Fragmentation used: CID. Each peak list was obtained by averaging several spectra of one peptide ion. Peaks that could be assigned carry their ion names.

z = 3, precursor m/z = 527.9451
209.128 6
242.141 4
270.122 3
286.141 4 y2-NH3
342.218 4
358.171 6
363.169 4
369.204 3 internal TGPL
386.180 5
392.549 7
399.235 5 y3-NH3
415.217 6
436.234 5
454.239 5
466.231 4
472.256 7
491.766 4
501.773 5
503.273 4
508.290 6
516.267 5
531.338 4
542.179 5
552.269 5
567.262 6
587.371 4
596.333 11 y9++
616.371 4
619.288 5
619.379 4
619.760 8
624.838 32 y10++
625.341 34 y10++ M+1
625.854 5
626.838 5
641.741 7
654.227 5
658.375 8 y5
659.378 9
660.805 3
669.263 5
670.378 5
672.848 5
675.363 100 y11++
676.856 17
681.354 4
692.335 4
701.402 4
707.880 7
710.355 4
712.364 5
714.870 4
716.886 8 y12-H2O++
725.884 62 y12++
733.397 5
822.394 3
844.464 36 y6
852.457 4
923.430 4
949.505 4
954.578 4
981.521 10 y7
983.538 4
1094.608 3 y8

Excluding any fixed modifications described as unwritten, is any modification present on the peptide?
None.

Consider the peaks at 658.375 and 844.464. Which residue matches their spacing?
The gap is 186.089, which matches tryptophan (W), residue mass 186.079.

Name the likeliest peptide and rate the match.
MTTGPLHWELLQR
Probability correct: 99%